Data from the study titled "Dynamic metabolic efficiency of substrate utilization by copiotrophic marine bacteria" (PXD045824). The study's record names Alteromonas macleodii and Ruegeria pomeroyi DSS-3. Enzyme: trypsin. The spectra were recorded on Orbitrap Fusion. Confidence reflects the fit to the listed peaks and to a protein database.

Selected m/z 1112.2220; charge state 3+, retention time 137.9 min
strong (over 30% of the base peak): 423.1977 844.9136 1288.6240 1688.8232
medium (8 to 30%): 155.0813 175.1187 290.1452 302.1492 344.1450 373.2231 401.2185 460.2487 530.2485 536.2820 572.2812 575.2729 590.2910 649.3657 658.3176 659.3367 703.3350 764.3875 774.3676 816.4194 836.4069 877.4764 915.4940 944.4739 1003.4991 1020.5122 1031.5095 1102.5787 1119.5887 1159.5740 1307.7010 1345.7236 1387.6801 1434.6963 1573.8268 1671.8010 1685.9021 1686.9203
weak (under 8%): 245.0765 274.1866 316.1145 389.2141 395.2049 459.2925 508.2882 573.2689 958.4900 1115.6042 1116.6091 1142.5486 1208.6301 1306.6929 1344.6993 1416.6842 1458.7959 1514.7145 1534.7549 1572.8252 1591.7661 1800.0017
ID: LGFNGTPSFVVEDALVPGFVEQSQLQDAVDR
Confidence: near certain, 99%
Modifications: none; Chemical formula: C149H228N38O49; Matched intensity: 65%; Backbone bonds with an ion: 20 of 30
Fragment matches: internal-PG at 155.0813, y(1) at 175.1187, internal-ED at 245.0765, y(2) at 290.1452, internal-PGF at 302.1492, internal-EDA at 316.1145, internal-VED at 344.1450, y(3) at 389.2141, internal-VPGF at 401.2185, y(4) at 460.2487, b(6)-H2O at 572.2812, b(6)-NH3 at 573.2689, y(5) at 575.2729, b(6) at 590.2910, internal-PGFVEQ at 658.3176, internal-PSFVVE at 659.3367, y(6) at 703.3350, b(8) at 774.3676, y(7) at 816.4194, y(15)-NH3++ at 836.4069, y(15)++ at 844.9136, y(8) at 944.4739, b(10) at 1020.5122, y(9) at 1031.5095, b(11) at 1119.5887, y(10)-NH3 at 1142.5486, y(10) at 1159.5740, y(11) at 1288.6240, y(12) at 1387.6801, b(14)-H2O at 1416.6842, b(14) at 1434.6963, y(13) at 1534.7549, y(14) at 1591.7661, y(15)-NH3 at 1671.8010, y(15) at 1688.8232